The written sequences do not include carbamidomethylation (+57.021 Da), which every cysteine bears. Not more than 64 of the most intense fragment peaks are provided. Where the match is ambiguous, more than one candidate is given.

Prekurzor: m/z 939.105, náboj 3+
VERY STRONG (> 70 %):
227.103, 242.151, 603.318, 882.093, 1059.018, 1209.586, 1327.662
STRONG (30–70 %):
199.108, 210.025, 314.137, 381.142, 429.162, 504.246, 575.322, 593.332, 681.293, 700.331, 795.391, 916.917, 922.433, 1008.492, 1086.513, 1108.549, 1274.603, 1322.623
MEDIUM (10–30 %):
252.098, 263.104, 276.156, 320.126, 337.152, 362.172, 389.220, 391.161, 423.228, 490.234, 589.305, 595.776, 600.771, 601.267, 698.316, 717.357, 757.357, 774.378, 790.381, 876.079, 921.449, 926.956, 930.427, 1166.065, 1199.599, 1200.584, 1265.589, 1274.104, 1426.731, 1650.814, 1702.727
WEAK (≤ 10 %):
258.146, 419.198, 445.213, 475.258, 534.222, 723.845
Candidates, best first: {"GNPESDVTYTTSHVGALYQSDGLFEK": "99%"}
Molecular formula: C123H183N31O45 | Intensity explained: 68% | Backbone bonds with an ion: 17 of 25 | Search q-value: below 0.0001
Fragment assignments: 242.151 [internal-GAL]; 1327.662 [y12]; 227.103 [internal-PE]; 1209.586 [y22^2]; 1059.018 [y19^2]; 882.093 [y24^3]; 199.108 [internal-PE-28]; 1086.513 [y9]; 429.162 [internal-PESD]; 575.322 [y5-18]; 1322.623 [y24^2]; 1008.492 [y18^2]; 681.293 [b7-18]; 381.142 [b4-17]; 1108.549 [y20^2]; 795.391 [y7]; 593.332 [y5]; 1274.603 [y23^2 iso1]; 314.137 [internal-PES]; 1166.065 [y21^2]; 423.228 [y3]; 1426.731 [y13]; 1199.599 [y10]; 926.956 [y17^2]; 252.098 [b3-17]; 1200.584 [y22-18^2]; 1274.104 [y23^2]; 276.156 [y2]; 1650.814 [y15]; 1265.589 [y23-17^2]; 258.146 [y2-18]

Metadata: The protein sample was treated with trypsin for digestion. Measured on Q Exactive.